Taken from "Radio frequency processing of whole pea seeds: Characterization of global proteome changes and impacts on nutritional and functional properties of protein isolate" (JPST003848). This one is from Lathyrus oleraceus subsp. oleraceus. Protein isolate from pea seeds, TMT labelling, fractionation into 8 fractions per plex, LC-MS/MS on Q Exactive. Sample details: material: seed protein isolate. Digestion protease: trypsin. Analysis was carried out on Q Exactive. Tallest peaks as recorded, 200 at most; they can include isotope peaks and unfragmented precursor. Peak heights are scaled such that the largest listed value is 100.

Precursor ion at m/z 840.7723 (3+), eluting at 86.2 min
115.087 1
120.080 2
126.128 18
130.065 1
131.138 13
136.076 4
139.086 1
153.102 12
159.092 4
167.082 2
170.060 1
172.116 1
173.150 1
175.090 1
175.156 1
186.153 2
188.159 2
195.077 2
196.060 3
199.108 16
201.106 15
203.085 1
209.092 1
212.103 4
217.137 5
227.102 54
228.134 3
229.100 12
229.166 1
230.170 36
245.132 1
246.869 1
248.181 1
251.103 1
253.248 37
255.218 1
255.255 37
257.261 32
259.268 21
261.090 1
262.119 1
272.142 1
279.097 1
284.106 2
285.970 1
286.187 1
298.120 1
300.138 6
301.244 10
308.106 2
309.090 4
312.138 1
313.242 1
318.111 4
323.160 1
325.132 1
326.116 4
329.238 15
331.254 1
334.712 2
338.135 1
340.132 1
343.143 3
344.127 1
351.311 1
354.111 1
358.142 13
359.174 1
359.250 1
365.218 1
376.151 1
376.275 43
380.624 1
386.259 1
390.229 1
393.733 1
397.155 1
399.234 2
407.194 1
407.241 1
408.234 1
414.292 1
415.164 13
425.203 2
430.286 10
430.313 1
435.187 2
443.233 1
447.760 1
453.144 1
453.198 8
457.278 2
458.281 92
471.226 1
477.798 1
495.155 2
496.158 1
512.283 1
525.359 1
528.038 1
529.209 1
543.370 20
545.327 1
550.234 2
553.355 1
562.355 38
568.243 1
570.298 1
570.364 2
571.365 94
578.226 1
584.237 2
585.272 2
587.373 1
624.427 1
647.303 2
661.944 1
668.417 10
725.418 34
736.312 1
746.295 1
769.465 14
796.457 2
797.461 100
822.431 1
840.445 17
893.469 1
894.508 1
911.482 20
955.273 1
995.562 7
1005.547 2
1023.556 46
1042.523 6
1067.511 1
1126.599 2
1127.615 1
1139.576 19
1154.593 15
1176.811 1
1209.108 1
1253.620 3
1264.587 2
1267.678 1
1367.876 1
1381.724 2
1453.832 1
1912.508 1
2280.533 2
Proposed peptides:
1. [+229.1629]-VEIPEPEMINPMADYWK[+229.1629] | 98%
Modifications: a TMT 6/10/11-plex tag on the N-terminus and a TMT 6/10/11-plex tag on K17
Chemical formula: C110[13C]8H180N22[15N]2O32S2
Calculated monoisotopic mass: 2519.2846 Da
Explained intensity: 77%
Taxon: Pisum sativum
Precursor neutral mass: 2519.295 Da
Explained peaks:
376.275,y1
562.355,y2
725.418,y3
911.482,y5
1042.523,y6
1139.576,y7
1253.620,y8
329.238,b1
458.281,b2
571.365,b3
668.417,b4
797.461,b5
894.508,b6
1023.556,b7
1154.593,b8
1267.678,b9
1381.724,b10
359.250,y1-NH3
545.327,y2-NH3
822.431,y4-H2O
893.469,y5-H2O
553.355,b3-H2O
1005.547,b7-H2O
301.244,a1
430.286,a2
543.370,a3
769.465,a5
995.562,a7
1126.599,a8
175.090,internal MA-CO
199.108,internal PE-CO
201.106,internal PM-CO
203.085,internal MA
209.092,internal PE-H2O
212.103,internal NP
217.137,internal MI-CO
227.102,internal PE
228.134,internal IN
229.100,internal PM
245.132,internal MI
251.103,internal DY-CO
261.090,internal EM
279.097,internal DY
300.138,internal PMA
318.111,internal MAD
340.132,internal PEM-H2O
343.143,internal NPM
358.142,internal PEM
359.174,internal MIN
415.164,internal PMAD
453.198,internal PEPE
471.226,internal PEMI
578.226,internal PMADY
584.237,internal PEPEM
585.272,internal PEMIN
136.076,Imm-Y
159.092,Imm-W
230.170,intact tag
126.128,tag reporter
131.138,tag reporter